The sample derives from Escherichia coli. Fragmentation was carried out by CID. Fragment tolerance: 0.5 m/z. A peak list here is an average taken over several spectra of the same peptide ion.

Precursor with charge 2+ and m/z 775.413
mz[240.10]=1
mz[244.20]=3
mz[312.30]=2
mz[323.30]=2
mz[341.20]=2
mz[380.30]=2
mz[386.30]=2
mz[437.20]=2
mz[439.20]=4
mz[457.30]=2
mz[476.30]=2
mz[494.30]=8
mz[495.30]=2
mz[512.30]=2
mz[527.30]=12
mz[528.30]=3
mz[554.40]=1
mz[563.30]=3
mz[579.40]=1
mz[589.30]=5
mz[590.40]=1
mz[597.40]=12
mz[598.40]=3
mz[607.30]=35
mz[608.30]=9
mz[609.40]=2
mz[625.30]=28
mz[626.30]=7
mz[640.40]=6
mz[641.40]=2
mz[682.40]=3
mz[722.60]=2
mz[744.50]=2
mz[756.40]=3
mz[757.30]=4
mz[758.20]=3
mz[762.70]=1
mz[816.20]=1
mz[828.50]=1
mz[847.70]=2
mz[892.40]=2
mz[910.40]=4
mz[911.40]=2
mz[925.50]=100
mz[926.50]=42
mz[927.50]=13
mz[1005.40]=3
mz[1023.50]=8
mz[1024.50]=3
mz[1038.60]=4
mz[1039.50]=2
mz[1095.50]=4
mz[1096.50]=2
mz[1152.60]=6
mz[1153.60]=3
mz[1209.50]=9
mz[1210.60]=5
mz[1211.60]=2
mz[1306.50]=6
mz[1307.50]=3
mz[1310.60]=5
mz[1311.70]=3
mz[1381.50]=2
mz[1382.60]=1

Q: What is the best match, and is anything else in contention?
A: PAATGGGIPGMLPWPK
Match confidence: very high

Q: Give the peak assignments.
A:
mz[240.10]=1 b3
mz[244.20]=3 y2
mz[312.30]=2 ?
mz[323.30]=2 ?
mz[341.20]=2 b4
mz[380.30]=2 ?
mz[386.30]=2 ?
mz[437.20]=2 b6-H2O
mz[439.20]=4 ?
mz[457.30]=2 ?
mz[476.30]=2 ?
mz[494.30]=8 b7-H2O
mz[495.30]=2 b7-H2O isotope
mz[512.30]=2 b7
mz[527.30]=12 y4
mz[528.30]=3 y4 isotope
mz[554.40]=1 ?
mz[563.30]=3 ?
mz[579.40]=1 ?
mz[589.30]=5 ?
mz[590.40]=1 ?
mz[597.40]=12 a8
mz[598.40]=3 ?
mz[607.30]=35 b8-H2O
mz[608.30]=9 b8-H2O isotope
mz[609.40]=2 ?
mz[625.30]=28 b8
mz[626.30]=7 b8 isotope
mz[640.40]=6 y5
mz[641.40]=2 y5 isotope
mz[682.40]=3 y14-H2O++
mz[722.60]=2 ?
mz[744.50]=2 ?
mz[756.40]=3 ?
mz[757.30]=4 ?
mz[758.20]=3 ?
mz[762.70]=1 ?
mz[816.20]=1 ?
mz[828.50]=1 ?
mz[847.70]=2 ?
mz[892.40]=2 b11-H2O
mz[910.40]=4 b11
mz[911.40]=2 b11 isotope
mz[925.50]=100 y8
mz[926.50]=42 y8 isotope
mz[927.50]=13 ?
mz[1005.40]=3 b12-H2O
mz[1023.50]=8 b12
mz[1024.50]=3 b12 isotope
mz[1038.60]=4 y9
mz[1039.50]=2 y9 isotope
mz[1095.50]=4 y10
mz[1096.50]=2 y10 isotope
mz[1152.60]=6 y11
mz[1153.60]=3 y11 isotope
mz[1209.50]=9 y12
mz[1210.60]=5 y12 isotope
mz[1211.60]=2 ?
mz[1306.50]=6 b14
mz[1307.50]=3 b14 isotope
mz[1310.60]=5 y13
mz[1311.70]=3 y13 isotope
mz[1381.50]=2 ?
mz[1382.60]=1 ?